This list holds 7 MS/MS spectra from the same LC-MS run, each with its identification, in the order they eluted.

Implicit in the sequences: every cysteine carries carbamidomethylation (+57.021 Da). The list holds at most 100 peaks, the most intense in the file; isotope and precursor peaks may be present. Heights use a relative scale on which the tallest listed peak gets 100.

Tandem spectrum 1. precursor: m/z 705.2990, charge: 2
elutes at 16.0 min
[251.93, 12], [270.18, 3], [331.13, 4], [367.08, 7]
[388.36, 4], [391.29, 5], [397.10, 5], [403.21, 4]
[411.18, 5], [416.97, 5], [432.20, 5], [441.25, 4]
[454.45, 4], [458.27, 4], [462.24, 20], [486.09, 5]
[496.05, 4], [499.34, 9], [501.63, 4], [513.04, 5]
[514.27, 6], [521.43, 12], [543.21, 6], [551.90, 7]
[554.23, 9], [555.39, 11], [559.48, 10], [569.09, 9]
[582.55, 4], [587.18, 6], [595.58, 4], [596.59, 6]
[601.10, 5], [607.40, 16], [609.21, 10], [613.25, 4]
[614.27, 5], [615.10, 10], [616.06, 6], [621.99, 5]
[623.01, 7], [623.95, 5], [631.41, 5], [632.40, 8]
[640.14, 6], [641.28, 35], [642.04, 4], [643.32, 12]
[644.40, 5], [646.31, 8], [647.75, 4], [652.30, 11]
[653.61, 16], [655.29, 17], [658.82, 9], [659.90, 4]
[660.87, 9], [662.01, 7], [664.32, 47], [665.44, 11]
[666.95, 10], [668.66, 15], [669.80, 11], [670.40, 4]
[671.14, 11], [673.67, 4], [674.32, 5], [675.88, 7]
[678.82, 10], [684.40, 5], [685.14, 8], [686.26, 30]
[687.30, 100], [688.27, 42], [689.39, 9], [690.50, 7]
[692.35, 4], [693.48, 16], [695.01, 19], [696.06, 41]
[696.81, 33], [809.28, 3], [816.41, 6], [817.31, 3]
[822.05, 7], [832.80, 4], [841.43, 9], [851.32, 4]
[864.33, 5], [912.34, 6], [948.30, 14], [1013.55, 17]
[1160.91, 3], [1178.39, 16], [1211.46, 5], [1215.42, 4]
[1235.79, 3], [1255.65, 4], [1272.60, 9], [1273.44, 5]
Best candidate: HGSDTATYDTEGR
How sure: firm, 99%
Runners-up: none
Identified fragments:
397.10  b4
462.24  y4
569.09  b6
652.30  b7-H2O
670.40  b7
696.06  precursor-H2O^2
841.43  y7
912.34  y8
948.30  b9
1013.55  y9
1178.39  b11
1215.42  y11
1272.60  y12
1273.44  y12 iso1

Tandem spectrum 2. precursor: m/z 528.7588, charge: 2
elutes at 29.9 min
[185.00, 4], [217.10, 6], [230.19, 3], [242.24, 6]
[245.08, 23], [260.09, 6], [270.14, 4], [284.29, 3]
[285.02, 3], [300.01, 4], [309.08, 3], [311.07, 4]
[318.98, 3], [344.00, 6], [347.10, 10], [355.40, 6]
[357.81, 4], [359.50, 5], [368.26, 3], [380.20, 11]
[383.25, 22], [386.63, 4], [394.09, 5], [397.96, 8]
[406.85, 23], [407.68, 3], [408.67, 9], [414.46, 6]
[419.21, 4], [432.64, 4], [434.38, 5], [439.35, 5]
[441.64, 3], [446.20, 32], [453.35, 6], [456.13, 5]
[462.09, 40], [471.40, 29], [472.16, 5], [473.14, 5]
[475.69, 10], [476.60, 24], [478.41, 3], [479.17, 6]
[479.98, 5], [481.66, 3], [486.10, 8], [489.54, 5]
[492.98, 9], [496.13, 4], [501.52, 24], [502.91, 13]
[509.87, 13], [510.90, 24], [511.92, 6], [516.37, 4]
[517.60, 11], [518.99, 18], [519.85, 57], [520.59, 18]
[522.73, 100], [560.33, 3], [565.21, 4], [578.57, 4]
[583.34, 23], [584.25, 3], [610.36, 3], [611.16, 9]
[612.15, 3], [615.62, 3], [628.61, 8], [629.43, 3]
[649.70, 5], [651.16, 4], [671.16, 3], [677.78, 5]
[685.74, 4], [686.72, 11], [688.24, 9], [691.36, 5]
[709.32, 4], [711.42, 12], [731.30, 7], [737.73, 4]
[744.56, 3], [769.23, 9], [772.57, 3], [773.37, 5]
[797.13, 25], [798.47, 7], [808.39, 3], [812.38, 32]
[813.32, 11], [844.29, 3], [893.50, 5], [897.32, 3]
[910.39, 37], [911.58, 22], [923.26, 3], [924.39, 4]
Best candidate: DETQHWLK
How sure: firm, 99%
Runners-up: none
Identified fragments:
217.10  a2
245.08  b2
260.09  y2
406.85  y6^2
446.20  y3
456.13  b4-H2O
471.40  y7^2
519.85  precursor-H2O^2
583.34  y4
584.25  y4 iso1
611.16  b5
612.15  b5 iso1
711.42  y5
812.38  y6
813.32  y6 iso1
910.39  b7
911.58  b7 iso1

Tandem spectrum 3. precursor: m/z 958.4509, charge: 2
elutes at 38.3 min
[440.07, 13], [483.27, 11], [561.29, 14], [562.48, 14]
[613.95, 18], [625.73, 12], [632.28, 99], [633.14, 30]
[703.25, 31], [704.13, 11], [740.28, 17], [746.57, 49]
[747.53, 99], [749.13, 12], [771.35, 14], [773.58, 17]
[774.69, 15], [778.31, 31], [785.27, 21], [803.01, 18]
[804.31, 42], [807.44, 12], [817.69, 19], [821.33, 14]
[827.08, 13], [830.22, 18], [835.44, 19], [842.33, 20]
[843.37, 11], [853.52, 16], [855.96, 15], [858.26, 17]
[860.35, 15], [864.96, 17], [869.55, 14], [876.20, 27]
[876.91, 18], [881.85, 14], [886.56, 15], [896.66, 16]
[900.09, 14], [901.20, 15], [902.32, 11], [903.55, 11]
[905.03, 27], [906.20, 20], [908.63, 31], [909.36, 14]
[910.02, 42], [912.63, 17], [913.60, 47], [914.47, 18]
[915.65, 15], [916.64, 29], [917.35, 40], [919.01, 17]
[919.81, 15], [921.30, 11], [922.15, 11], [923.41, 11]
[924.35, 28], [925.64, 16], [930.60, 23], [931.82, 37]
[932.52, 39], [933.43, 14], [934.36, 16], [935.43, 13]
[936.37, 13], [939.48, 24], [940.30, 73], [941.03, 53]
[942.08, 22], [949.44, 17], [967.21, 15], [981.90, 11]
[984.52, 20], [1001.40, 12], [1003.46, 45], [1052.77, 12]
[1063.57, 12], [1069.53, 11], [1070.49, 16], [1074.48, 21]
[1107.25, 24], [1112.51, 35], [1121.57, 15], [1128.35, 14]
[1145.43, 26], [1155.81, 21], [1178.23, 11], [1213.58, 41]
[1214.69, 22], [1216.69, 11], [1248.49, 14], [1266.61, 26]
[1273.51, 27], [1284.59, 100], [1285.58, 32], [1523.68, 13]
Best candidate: AAEAQTAQAAAQTAPAAAESS
How sure: good, 90%
Runners-up: none
Identified fragments:
632.28  y7
633.14  y7 iso1
703.25  y8
704.13  y8 iso1
771.35  b8
804.31  y9
842.33  b9
843.37  b9 iso1
932.52  y10
933.43  y10 iso1
949.44  precursor-H2O^2
984.52  b11
1003.46  y11
1074.48  y12
1112.51  b12
1145.43  y13
1213.58  b13
1214.69  b13 iso1
1266.61  b14-H2O
1273.51  y14
1284.59  b14
1285.58  b14 iso1
1523.68  b17

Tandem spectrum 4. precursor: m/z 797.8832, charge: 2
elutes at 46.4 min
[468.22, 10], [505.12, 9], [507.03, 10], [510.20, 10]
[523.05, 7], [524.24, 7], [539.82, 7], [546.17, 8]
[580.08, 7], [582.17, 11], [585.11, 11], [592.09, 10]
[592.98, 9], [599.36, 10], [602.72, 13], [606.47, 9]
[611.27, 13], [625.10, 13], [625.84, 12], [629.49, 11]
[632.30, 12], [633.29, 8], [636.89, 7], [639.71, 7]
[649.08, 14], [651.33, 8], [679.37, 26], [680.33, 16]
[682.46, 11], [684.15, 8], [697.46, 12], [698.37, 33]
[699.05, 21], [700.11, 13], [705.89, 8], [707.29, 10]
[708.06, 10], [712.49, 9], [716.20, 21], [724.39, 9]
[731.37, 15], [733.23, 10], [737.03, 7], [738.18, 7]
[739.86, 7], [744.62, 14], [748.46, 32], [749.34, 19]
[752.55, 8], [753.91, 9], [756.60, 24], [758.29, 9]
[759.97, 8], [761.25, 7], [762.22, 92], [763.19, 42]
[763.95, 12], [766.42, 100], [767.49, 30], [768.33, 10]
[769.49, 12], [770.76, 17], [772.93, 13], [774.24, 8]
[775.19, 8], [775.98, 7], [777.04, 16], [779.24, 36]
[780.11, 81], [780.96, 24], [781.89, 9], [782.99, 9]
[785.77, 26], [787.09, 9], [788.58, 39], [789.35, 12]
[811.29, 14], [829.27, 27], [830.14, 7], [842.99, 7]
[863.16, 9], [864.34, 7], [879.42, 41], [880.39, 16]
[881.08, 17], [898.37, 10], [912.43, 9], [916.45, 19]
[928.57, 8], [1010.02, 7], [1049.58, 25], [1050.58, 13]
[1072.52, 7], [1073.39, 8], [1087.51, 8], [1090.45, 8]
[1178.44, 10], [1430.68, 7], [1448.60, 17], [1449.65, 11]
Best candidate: EASEEGLISSSQMVK
How sure: firm, 99%
Runners-up: none
Identified fragments:
505.12  y4
546.17  b5
585.11  b6-H2O
679.37  y6
766.42  y7
767.49  y7 iso1
788.58  precursor-H2O^2
811.29  b8-H2O
879.42  y8
880.39  y8 iso1
898.37  b9-H2O
916.45  b9
1049.58  y10
1050.58  y10 iso1
1072.52  b11-H2O
1090.45  b11
1430.68  b14-H2O
1448.60  b14
1449.65  b14 iso1

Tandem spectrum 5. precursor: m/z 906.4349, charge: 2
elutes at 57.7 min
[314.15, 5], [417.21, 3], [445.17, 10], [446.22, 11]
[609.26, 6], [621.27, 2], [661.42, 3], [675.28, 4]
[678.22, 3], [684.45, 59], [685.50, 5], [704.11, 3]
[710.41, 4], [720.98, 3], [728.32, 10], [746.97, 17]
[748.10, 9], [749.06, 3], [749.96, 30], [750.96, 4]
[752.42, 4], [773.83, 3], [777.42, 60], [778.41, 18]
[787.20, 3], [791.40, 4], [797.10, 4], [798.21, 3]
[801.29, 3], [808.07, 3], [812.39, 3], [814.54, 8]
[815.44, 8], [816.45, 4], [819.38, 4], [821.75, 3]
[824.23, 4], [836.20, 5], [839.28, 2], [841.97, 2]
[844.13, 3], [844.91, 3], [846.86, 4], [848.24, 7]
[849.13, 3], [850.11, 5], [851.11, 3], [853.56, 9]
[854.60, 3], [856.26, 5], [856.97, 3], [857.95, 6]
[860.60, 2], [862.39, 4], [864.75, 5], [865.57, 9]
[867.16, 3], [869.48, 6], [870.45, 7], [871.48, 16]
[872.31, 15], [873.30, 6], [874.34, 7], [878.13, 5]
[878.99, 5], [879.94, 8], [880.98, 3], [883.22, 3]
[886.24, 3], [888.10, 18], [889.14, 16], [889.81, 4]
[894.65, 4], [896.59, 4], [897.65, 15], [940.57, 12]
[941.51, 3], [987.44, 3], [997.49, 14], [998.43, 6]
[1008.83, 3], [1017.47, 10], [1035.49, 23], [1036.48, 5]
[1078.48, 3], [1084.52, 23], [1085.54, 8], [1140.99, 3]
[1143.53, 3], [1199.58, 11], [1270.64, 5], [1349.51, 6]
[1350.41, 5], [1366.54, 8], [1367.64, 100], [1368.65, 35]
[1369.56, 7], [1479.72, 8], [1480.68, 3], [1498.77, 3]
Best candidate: LAEMPADSGYPAYLASR
How sure: firm, 99%
Runners-up: none
Identified fragments:
314.15  b3
417.21  a4
445.17  b4
446.22  y4
609.26  y5
684.45  y13^2
728.32  b7
749.96  y14^2
777.42  y7
778.41  y7 iso1
814.54  y15^2
897.65  precursor-H2O^2
940.57  y8
941.51  y8 iso1
997.49  y9
998.43  y9 iso1
1017.47  b10-H2O
1035.49  b10
1036.48  b10 iso1
1084.52  y10
1085.54  y10 iso1
1199.58  y11
1270.64  y12
1366.54  b13
1367.64  y13
1368.65  y13 iso1
1479.72  b14
1498.77  y14

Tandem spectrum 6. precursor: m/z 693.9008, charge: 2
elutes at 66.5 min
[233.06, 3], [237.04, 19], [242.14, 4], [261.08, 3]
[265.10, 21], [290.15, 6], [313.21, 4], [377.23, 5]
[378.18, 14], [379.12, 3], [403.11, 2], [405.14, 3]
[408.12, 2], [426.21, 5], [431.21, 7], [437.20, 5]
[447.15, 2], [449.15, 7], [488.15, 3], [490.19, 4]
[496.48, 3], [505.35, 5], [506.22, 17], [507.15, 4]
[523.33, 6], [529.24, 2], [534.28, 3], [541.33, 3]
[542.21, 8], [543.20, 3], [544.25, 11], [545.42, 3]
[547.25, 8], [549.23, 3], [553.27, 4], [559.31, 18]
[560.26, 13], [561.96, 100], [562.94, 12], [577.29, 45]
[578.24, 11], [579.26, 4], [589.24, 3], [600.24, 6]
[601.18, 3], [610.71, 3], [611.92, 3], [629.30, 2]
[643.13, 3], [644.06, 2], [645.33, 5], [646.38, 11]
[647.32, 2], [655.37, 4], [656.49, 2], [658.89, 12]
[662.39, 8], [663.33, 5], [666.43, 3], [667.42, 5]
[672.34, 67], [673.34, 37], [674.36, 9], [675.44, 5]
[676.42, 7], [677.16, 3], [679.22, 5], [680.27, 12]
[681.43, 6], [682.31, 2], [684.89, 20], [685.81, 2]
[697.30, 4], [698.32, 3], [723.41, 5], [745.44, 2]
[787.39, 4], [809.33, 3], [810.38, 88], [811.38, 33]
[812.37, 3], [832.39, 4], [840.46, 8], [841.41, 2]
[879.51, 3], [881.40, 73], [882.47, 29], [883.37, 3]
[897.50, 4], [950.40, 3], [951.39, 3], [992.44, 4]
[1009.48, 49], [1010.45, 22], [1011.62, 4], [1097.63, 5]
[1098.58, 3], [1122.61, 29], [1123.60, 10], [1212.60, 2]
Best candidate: AVISALSVVGLSDR
How sure: good, 90%
Runners-up: none
Identified fragments:
290.15  y2
377.23  y3
490.19  y4
529.24  y5-H2O
547.25  y5
629.30  y6-NH3
646.38  y6
647.32  y6 iso1
684.89  precursor-H2O^2
723.41  b8-H2O
745.44  y7
832.39  y8
840.46  b9
841.41  b9 iso1
879.51  b10-H2O
897.50  b10
1097.63  b12
1098.58  b12 iso1
1212.60  b13

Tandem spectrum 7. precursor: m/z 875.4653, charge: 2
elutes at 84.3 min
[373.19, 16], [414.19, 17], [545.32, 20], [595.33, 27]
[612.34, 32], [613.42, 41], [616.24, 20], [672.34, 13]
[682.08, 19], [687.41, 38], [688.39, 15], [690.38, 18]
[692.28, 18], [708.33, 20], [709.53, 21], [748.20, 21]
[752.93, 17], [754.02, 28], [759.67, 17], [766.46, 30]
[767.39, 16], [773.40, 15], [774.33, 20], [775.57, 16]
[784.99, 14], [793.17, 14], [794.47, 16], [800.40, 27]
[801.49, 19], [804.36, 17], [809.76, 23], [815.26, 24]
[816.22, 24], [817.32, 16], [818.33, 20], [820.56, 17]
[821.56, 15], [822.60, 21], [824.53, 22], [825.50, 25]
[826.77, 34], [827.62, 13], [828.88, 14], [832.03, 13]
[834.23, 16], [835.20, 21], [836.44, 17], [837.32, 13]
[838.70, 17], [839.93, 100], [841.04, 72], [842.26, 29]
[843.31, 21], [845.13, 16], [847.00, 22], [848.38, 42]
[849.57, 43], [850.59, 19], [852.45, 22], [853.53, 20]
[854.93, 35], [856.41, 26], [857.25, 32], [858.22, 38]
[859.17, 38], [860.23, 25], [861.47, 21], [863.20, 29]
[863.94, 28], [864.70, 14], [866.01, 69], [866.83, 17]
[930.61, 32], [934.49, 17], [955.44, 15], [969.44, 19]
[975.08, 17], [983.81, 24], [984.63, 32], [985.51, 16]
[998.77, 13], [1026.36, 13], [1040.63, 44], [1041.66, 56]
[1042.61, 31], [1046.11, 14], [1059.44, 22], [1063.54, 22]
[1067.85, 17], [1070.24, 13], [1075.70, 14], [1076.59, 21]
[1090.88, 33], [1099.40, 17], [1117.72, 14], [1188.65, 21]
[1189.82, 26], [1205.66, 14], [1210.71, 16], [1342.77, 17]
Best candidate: FIFDQDIAIAAMGPIK
How sure: good, 90%
Runners-up: none
Identified fragments:
414.19  y4
545.32  y5
616.24  y6
687.41  y7
688.39  y7 iso1
766.46  b6
767.39  b6 iso1
800.40  y8
866.01  precursor-H2O^2
984.63  y10
985.51  y10 iso1
1063.54  b9
1188.65  b11-NH3
1205.66  b11
1342.77  y13

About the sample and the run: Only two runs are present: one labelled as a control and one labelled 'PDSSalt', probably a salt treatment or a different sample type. The sample was digested using trypsin. For these spectra the fragmentation method was CID. The fragment scans are low resolution (about ±0.5 m/z).